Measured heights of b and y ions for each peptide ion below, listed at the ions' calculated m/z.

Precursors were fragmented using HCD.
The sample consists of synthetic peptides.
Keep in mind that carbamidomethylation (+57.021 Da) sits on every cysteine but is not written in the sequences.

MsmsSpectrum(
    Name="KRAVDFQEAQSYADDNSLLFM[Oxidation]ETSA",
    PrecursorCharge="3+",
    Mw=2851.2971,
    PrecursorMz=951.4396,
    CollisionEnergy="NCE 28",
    moz=[177.09, 278.13, 407.18, 455.31, 487.76, 523.27, 554.21, 570.34, 587.30, 630.82, 701.28, 712.35, 747.87, 805.38, 814.37, 919.92, 963.43, 1019.98, 1076.52, 1150.05, 1288.09],
    relInt=[0.462, 0.182, 0.121, 0.082, 0.091, 0.155, 0.107, 0.086, 0.195, 0.101, 0.143, 0.196, 0.191, 0.144, 0.134, 0.162, 0.214, 0.543, 1.000, 0.392, 0.121],
    assignment=["y2", "y3", "y4", "b4", "b8^2+", "b9^2+", "y5", "b5", "b10^2+", "b11^2+", "y6", "b12^2+", "b13^2+", "b14^2+", "y7", "b16^2+", "b17^2+", "b18^2+", "b19^2+", "b20^2+", "b22^2+"]
)

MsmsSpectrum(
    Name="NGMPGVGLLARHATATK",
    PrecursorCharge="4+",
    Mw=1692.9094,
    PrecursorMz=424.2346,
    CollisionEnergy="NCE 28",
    moz=[147.11, 172.07, 248.16, 303.11, 319.20, 323.53, 380.23, 392.72, 413.25, 420.25, 428.24, 457.19, 464.61, 484.79, 491.28, 541.33, 569.84, 619.37, 628.34, 647.88, 696.41, 784.44, 855.48],
    relInt=[0.183, 0.163, 0.069, 0.172, 0.041, 0.018, 0.019, 0.017, 0.011, 0.058, 0.145, 0.014, 1.000, 0.158, 0.020, 0.037, 0.402, 0.159, 0.017, 0.464, 0.143, 0.015, 0.014],
    assignment=["y1", "b2", "y2", "b3", "y3", "y9^3+", "y11^3+", "y7^2+", "y12^3+", "y4", "y8^2+", "b5", "y14^3+", "y9^2+", "y5", "y10^2+", "y11^2+", "y12^2+", "y6", "y13^2+", "y14^2+", "y7", "y8"]
)

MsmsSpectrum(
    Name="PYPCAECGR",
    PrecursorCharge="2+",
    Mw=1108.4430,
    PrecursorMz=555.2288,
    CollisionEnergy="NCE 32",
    moz=[175.12, 232.14, 261.12, 376.64, 392.17, 425.17, 506.70, 521.21, 592.25, 752.28, 849.33, 1012.40],
    relInt=[0.015, 0.005, 0.139, 0.027, 0.051, 0.731, 0.078, 0.036, 0.172, 0.228, 1.000, 0.040],
    assignment=["y1", "y2", "b2", "y6^2+", "y3", "y7^2+", "y8^2+", "y4", "y5", "y6", "y7", "y8"]
)

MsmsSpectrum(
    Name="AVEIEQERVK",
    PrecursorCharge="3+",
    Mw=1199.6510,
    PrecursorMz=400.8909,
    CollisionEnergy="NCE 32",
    moz=[147.11, 171.11, 201.64, 246.18, 300.16, 330.20, 394.72, 402.28, 451.26, 515.78, 531.32, 565.31, 659.38, 670.34, 788.43, 799.38, 901.51, 1030.55],
    relInt=[0.169, 0.355, 0.008, 0.063, 0.027, 0.073, 0.177, 0.253, 0.200, 0.205, 0.316, 0.026, 0.602, 0.010, 1.000, 0.017, 0.120, 0.027],
    assignment=["y1", "b2", "y3^2+", "y2", "b3", "y5^2+", "y6^2+", "y3", "y7^2+", "y8^2+", "y4", "y9^2+", "y5", "b6", "y6", "b7", "y7", "y8"]
)

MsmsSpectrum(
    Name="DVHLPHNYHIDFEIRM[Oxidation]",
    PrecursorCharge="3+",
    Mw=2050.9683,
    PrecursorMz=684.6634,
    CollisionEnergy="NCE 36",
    moz=[215.10, 322.15, 350.18, 352.16, 407.20, 435.24, 465.25, 488.74, 538.76, 557.26, 564.28, 613.81, 620.29, 671.32, 677.32, 699.36, 711.35, 744.85, 745.85, 794.37, 809.38, 813.40, 826.38, 850.91, 919.44, 939.46, 976.46, 1076.52, 1239.58, 1353.63],
    relInt=[0.015, 0.016, 0.034, 1.000, 0.075, 0.083, 0.148, 0.021, 0.045, 0.043, 0.027, 0.007, 0.017, 0.017, 0.026, 0.015, 0.069, 0.009, 0.079, 0.164, 0.019, 0.016, 0.110, 0.020, 0.008, 0.067, 0.029, 0.033, 0.016, 0.010],
    assignment=["b2", "y2", "b6^2+", "b3", "b7^2+", "y3", "b4", "b8^2+", "y8^2+", "b9^2+", "y4", "b10^2+", "y9^2+", "b11^2+", "y10^2+", "b6", "y5", "b12^2+", "y11^2+", "y12^2+", "b13^2+", "b7", "y6", "y13^2+", "y14^2+", "y7", "b8", "y8", "y9", "y10"]
)

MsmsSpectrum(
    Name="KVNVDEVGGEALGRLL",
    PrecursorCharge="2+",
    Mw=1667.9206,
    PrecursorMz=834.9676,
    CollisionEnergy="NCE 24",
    moz=[132.10, 228.17, 245.19, 342.21, 401.29, 441.28, 458.31, 556.31, 557.32, 571.39, 642.43, 685.35, 712.88, 721.39, 769.42, 770.92, 784.42, 828.49, 841.44, 885.52, 898.46, 984.58, 1027.51, 1098.54, 1113.63, 1211.63, 1228.65, 1327.72, 1441.76, 1540.83],
    relInt=[0.018, 0.161, 0.022, 0.084, 0.038, 0.268, 0.326, 0.450, 0.045, 0.120, 0.209, 0.227, 0.362, 0.065, 0.539, 0.060, 0.405, 0.222, 0.088, 1.000, 0.049, 0.396, 0.135, 0.060, 0.505, 0.195, 0.597, 0.204, 0.488, 0.204],
    assignment=["y1", "b2", "y2", "b3", "y3", "b4", "y4", "b5", "y11^2+", "y5", "y6", "b6", "b14^2+", "y14^2+", "b15^2+", "y15^2+", "b7", "y8", "b8", "y9", "b9", "y10", "b10", "b11", "y11", "b12", "y12", "y13", "y14", "y15"]
)

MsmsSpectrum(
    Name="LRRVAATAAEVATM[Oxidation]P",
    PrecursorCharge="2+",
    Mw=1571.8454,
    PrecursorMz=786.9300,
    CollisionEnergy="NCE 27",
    moz=[116.07, 263.11, 364.15, 520.30, 534.26, 569.84, 605.36, 655.88, 729.40, 1039.60, 1209.71],
    relInt=[0.045, 0.119, 0.052, 0.247, 0.078, 0.116, 0.153, 0.255, 1.000, 0.094, 0.079],
    assignment=["y1", "y2", "y3", "b10^2+", "y5", "b11^2+", "b12^2+", "b13^2+", "b14^2+", "b10", "b12"]
)

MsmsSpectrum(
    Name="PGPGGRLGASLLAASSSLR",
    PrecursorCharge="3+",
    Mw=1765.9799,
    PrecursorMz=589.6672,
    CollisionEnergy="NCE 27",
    moz=[155.08, 175.12, 309.16, 310.67, 318.18, 346.70, 375.24, 382.21, 402.73, 425.73, 462.27, 482.27, 522.28, 538.31, 538.81, 549.30, 574.33, 609.85, 620.34, 635.36, 653.37, 691.37, 692.38, 729.92, 740.40, 758.43, 763.42, 804.46, 806.96, 835.47, 850.45, 963.54, 1076.62],
    relInt=[0.183, 0.040, 0.013, 0.017, 0.014, 0.018, 0.046, 0.040, 0.049, 0.205, 0.186, 0.568, 0.014, 0.134, 0.551, 0.493, 0.426, 0.144, 0.745, 0.025, 0.036, 1.000, 0.345, 0.028, 0.013, 0.102, 0.051, 0.304, 0.605, 0.910, 0.127, 0.258, 0.064],
    assignment=["b2", "y1", "b4", "y6^2+", "b7^2+", "b8^2+", "y3", "b9^2+", "y8^2+", "b10^2+", "y4", "b11^2+", "b6", "y11^2+", "b12^2+", "y5", "b13^2+", "b14^2+", "y6", "b7", "b15^2+", "y7", "b8", "y15^2+", "b17^2+", "y16^2+", "b9", "y8", "y17^2+", "y18^2+", "b10", "b11", "b12"]
)

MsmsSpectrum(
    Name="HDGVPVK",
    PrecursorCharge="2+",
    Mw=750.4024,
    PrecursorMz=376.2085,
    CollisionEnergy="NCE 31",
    moz=[147.11, 246.18, 253.09, 253.62, 310.11, 343.23, 409.18, 499.32, 506.24, 605.30, 614.35],
    relInt=[0.399, 0.060, 0.163, 0.074, 0.098, 0.208, 1.000, 0.024, 0.085, 0.082, 0.075],
    assignment=["y1", "y2", "b2", "b5^2+", "b3", "y3", "b4", "y5", "b5", "b6", "y6"]
)

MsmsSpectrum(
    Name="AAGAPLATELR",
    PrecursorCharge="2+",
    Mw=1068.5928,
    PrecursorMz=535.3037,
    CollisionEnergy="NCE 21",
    moz=[143.08, 175.12, 200.10, 271.14, 288.20, 368.19, 400.24, 417.25, 435.76, 464.27, 481.28, 499.79, 518.29, 552.31, 589.33, 653.36, 702.41, 782.40, 799.47, 870.50, 895.49, 927.53, 998.56],
    relInt=[0.073, 0.007, 0.171, 0.538, 0.018, 0.017, 0.569, 0.011, 0.038, 0.040, 0.026, 0.028, 0.045, 0.022, 0.056, 0.005, 0.026, 0.006, 1.000, 0.012, 0.002, 0.116, 0.002],
    assignment=["b2", "y1", "b3", "b4", "y2", "b5", "y7^2+", "y3", "y8^2+", "y9^2+", "b6", "y10^2+", "y4", "b7", "y5", "b8", "y6", "b9", "y7", "y8", "b10", "y9", "y10"]
)

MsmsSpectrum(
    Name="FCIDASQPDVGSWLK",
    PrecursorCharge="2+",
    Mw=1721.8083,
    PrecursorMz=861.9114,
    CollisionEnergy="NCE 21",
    moz=[147.11, 260.20, 308.11, 421.19, 446.28, 536.22, 590.33, 607.25, 689.40, 694.29, 708.36, 788.38, 822.35, 901.48, 1029.54, 1116.57, 1133.49, 1187.61, 1302.63, 1415.72],
    relInt=[0.039, 0.042, 0.434, 0.135, 0.027, 0.097, 0.157, 0.141, 0.056, 0.066, 0.069, 0.042, 0.339, 1.000, 0.159, 0.359, 0.080, 0.221, 0.354, 0.250],
    assignment=["y1", "y2", "b2", "b3", "y3", "b4", "y5", "b5", "y6", "b6", "y13^2+", "y14^2+", "b7", "y8", "y9", "y10", "b10", "y11", "y12", "y13"]
)

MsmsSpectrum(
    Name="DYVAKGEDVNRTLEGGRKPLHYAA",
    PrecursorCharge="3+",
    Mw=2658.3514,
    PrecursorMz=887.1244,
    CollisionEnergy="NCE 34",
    moz=[161.09, 279.10, 378.17, 449.20, 461.21, 671.35, 763.36, 891.49, 949.01, 1013.53, 1042.04, 1069.59, 1106.09, 1141.60, 1191.14],
    relInt=[0.036, 1.000, 0.411, 0.067, 0.064, 0.071, 0.043, 0.308, 0.151, 0.074, 0.646, 0.070, 0.406, 0.431, 0.142],
    assignment=["y2", "b2", "b3", "b4", "y4", "y6", "b7", "y16^2+", "y17^2+", "y18^2+", "y19^2+", "y10", "y20^2+", "y21^2+", "y22^2+"]
)